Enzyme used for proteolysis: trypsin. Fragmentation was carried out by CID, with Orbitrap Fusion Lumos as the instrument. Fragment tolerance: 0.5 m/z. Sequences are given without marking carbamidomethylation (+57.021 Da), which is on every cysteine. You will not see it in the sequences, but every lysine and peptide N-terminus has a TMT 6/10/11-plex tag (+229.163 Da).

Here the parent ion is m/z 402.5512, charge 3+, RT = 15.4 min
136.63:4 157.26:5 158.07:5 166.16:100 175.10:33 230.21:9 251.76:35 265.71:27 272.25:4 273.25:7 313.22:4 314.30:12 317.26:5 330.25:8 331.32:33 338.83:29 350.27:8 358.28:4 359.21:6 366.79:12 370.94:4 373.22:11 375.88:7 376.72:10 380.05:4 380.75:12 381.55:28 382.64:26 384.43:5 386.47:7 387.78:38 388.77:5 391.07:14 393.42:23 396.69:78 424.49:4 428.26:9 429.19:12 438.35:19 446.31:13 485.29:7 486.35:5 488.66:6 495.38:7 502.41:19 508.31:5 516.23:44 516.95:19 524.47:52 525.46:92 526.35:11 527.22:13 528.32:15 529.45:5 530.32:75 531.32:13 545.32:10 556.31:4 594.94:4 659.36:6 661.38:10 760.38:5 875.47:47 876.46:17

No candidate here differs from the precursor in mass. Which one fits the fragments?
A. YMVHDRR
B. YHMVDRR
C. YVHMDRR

Option B, YHMVDRR. Matching b and y ions: 11 for A, 16 for B and 10 for C.

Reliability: very strong, 99%
Annotation: 166.16: y2 2+; 396.69: prec-H2O 3+; 530.32: b2; 875.47: b5; 516.23: b6 2+; 331.32: y2; 175.10: y1; 338.83: y5 2+; 265.71: b2 2+; 393.42: b1; 502.41: a2; 438.35: b5 2+; 876.46: b5 13C; 528.32: y4-NH3; 446.31: y3; 531.32: b2 13C; 380.75: b4 2+; 429.19: y3-NH3 or b5-H2O 2+; 314.30: y2-NH3; 545.32: y4; 661.38: b3; 428.26: y3-H2O; 273.25: y4 2+; 659.36: y5-NH3; 529.45: y4-NH3 13C; 760.38: b4; 313.22: y2-H2O